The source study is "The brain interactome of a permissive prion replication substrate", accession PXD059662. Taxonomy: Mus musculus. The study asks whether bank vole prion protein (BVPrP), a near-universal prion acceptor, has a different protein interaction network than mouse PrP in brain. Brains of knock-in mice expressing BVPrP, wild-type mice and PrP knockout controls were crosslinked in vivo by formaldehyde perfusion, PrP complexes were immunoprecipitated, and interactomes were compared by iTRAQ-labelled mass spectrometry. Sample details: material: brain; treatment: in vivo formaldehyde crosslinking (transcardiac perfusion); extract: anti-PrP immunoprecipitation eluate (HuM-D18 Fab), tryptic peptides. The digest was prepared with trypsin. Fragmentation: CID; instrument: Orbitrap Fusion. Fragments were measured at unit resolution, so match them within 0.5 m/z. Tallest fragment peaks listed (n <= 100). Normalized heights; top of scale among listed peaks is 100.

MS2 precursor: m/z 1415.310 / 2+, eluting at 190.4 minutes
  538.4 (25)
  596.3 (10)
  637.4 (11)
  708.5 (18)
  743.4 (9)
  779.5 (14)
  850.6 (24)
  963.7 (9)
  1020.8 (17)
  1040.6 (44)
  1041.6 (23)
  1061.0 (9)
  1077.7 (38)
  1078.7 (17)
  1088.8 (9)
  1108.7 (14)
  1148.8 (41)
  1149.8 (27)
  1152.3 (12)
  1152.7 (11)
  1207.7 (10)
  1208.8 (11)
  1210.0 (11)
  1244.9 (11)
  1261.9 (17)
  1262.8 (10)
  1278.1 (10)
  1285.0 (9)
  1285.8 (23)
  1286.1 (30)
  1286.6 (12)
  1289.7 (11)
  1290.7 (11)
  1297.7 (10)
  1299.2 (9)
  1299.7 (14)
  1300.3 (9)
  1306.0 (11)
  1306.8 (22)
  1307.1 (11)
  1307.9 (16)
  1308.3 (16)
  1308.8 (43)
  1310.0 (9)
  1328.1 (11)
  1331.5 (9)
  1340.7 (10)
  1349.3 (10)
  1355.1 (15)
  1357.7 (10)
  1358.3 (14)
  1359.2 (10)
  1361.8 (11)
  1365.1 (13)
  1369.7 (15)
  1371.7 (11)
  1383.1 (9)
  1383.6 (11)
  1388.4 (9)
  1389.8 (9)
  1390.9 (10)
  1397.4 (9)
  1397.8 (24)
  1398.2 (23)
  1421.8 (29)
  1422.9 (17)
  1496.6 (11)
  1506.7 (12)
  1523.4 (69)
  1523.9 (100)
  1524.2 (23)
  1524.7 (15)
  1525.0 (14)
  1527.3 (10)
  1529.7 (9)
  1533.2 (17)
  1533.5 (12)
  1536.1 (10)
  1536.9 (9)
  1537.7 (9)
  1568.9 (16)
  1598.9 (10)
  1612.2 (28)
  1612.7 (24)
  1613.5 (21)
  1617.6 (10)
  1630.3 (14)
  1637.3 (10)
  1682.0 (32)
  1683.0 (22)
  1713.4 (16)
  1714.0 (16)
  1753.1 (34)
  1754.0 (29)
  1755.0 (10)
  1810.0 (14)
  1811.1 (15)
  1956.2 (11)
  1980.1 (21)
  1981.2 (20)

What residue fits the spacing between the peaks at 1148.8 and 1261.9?
They sit 113.1 apart, and that matches leucine or isoleucine (L/I) (residue mass 113.1).

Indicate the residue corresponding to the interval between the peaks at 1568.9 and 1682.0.
Gap of 113.1 observed, consistent with residue mass 113.1 for leucine or isoleucine (L/I).

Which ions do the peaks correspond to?
538.4: y2+ +SK(+304.21)
637.4: y3+ +V
708.5: y4+ +A
779.5: y5+ +A
850.6: y6+ +A
963.7: y7+ +I
1020.8: y8+ +G
1077.7: y9+ +G
1148.8: y10+ +A
1261.9: y11+ +L
1523.9: y13+ +DF
1956.2: y14+ +K(+304.21)
1108.7: y16++ +FL
1152.3: y17++ +S
1208.8: y18++ +L
1308.8: y20++ +QA
1306.8: b9+
1421.8: b10+ +D
1568.9: b11+ +F
1682.0: b12+ +L
1753.1: b13+ +A
1810.0: b14+ +G
1980.1: b16+ +GI
1390.9: y12-H2O+
596.3: b6-H2O+
743.4: b7-H2O+
1289.7: b9-NH3+
1078.7: y9+ isotope
1149.8: y10+ isotope
1262.8: y11+ isotope
1422.9: b10+ isotope
1683.0: b12+ isotope
1754.0: b13+ isotope
1811.1: b14+ isotope
1981.2: b16+ isotope

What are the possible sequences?
#1 (+42.01)-GDQALSFLK(+304.21)DFLAGGIAAAVSK(+304.21) (0.99)

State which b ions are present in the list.
b9, b10, b11, b12, b13, b14 and b16.

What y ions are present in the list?
y2, y3, y4, y5, y6, y7, y8, y9, y10, y11, y13, y14, y16, y17, y18 and y20.